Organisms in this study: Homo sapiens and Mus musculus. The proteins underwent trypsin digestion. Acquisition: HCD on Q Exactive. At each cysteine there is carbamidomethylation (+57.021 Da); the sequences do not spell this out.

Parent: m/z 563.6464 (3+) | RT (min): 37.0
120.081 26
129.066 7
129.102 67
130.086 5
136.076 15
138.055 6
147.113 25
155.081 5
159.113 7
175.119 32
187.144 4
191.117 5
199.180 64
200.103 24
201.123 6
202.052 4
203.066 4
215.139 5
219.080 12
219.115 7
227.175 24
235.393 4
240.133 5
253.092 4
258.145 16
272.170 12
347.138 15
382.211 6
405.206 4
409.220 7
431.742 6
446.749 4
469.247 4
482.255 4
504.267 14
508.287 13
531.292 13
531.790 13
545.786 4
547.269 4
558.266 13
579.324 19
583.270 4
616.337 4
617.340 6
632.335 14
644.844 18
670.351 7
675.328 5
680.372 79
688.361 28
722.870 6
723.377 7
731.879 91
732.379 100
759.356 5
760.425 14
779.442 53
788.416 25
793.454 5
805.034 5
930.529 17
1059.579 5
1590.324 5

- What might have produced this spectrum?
  LLSSGTAEGLKVQTER (confident, 99%)

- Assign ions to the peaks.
  y14^2 13C 732.379
y14^2 731.879
a2 199.180
y1 175.119
y13^2 688.361
y15^2 788.416
b2 227.175
y12^2 644.844
y8 930.529
y6 760.425
y5 632.335
y14-H2O^2 13C 723.377
y14-H2O^2 722.870
y9 1059.579
y11^2 616.337
y3 405.206

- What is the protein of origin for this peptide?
  IgLON family member 5 (IGLON5, A6NGN9, Homo sapiens), residues 256 to 271.

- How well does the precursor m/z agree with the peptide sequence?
  The calculated m/z comes out at 563.6441, for an error of +4.1 ppm.

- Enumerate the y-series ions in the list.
  y1, y3, y5, y6, y8, y9, y11, y12, y13, y14 and y15.

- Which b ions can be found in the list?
  b2.